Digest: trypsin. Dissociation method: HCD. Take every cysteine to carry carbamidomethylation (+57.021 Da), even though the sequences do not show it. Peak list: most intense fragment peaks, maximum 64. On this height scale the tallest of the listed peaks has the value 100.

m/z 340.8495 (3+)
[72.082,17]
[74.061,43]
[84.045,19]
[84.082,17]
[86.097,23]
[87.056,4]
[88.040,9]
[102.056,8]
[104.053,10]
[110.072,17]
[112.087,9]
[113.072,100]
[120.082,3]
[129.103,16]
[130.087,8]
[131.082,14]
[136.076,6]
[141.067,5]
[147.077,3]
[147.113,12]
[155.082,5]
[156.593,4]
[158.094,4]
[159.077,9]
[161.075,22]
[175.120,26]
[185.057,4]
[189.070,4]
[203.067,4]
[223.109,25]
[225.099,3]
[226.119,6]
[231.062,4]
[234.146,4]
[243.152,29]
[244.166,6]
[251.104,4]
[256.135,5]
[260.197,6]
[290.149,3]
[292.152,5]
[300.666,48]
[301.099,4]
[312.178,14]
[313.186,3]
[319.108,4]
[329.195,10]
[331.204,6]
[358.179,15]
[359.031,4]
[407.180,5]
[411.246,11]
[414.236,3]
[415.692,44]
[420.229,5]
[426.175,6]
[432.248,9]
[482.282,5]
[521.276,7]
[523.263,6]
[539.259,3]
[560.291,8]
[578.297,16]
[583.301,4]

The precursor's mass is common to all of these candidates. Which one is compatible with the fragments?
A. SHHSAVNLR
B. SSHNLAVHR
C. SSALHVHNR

Which one? B, SSHNLAVHR.

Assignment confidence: very strong
Fragment annotation:
175.120: y1
312.178: y2
156.593: y2(2+)
411.246: y3
482.282: y4
426.175: b4
539.259: b5
158.094: y1-NH3
147.077: a2
72.082: imm V
86.097: imm L/I
87.056: imm N
110.072: imm H
112.087: imm R-NH3